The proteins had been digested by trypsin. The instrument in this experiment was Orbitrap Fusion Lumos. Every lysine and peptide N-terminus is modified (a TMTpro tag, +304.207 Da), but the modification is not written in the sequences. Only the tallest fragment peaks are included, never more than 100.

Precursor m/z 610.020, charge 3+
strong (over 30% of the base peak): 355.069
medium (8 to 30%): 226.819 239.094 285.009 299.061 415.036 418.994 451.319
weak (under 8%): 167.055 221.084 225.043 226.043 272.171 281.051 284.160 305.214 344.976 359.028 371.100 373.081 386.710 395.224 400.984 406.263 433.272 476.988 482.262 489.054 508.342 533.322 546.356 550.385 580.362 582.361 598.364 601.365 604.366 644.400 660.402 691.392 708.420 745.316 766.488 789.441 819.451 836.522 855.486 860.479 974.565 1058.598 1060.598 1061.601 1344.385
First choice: QLNEALFQEK (0.90)
Mods: only the fixed ones
Molecular formula: C70[13C]14H136N16[15N]4O24
Share of listed intensity explained: 12%
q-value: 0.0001
Measured neutral mass: 1827.038 Da
Annotation: 305.214 tag ion, 433.272 b1, 451.319 y1, 546.356 b2, 580.362 y2, 660.402 b3, 691.392 y3-NH3, 708.420 y3, 789.441 b4, 855.486 y4, 860.479 b5